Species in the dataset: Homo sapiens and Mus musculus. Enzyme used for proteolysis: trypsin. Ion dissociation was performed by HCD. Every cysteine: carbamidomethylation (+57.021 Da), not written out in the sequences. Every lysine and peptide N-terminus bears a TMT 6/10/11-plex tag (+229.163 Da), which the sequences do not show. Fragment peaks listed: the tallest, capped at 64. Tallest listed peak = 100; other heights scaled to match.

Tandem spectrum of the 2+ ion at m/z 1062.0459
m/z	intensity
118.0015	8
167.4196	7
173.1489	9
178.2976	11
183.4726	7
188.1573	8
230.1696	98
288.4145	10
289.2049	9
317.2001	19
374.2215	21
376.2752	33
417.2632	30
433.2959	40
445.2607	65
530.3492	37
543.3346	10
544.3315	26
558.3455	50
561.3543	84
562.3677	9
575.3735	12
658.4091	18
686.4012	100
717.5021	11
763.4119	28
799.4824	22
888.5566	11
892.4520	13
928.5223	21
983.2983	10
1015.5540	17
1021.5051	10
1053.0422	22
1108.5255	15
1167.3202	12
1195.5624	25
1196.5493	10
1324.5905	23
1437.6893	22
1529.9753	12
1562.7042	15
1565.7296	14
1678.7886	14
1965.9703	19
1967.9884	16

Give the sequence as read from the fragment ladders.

The precursor has m/z 1062.0459 and charge 2+, which gives a neutral mass of 2122.077 Da.

In the y series, reading runs from the C-terminus and begins at water plus a proton (19.018):
y1 376.2752: +357.2574 = K(+229.16)
y2 433.2959: +57.0207 = G
y3 561.3543: +128.0584 = Q
y5 763.4119: +202.0576 = possibly A + M, or D + S (order not shown)
y6 892.4520: +129.0401 = E
y7 1021.5051: +129.0531 = E
y8 1108.5255: +87.0204 = S
y9 1195.5624: +87.0369 = S
y10 1324.5905: +129.0281 = E
y11 1437.6893: +113.0988 = L/I
y12 1565.7296: +128.0403 = Q
MH+ - last y ion: 557.35 = a gap of unknown composition

b ladder from the N-terminus, baseline proton = 1.007:
b1 317.2001: +316.1928 = S with the terminal +229.16
b2 374.2215: +57.0214 = G
b3 445.2607: +71.0392 = A
b4 558.3455: +113.0848 = L/I
b5 686.4012: +128.0557 = Q
b6 799.4824: +113.0812 = L/I
b7 928.5223: +129.0399 = E
b8 1015.5540: +87.0317 = S

Sequence with mass gaps: SGALQLESSEE[gap 202.0576]QGK. Any L could be I.

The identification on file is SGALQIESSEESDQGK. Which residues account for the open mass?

202.0576 Da is SD, whose residues add up to 202.059.
The peptide's calculated mass is 2122.080 Da.

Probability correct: 99%
Ion assignments: 230.1696 intact tag, 289.2049 a1, 317.2001 b1, 374.2215 b2, 376.2752 y1, 417.2632 a3, 433.2959 y2, 445.2607 b3, 530.3492 a4, 544.3315 y3-NH3, 558.3455 b4, 561.3543 y3, 658.4091 a5, 686.4012 b5, 763.4119 y5, 799.4824 b6, 892.4520 y6, 928.5223 b7, 1015.5540 b8, 1021.5051 y7, 1053.0422 precursor-H2O^2+, 1108.5255 y8, 1195.5624 y9, 1324.5905 y10, 1437.6893 y11, 1565.7296 y12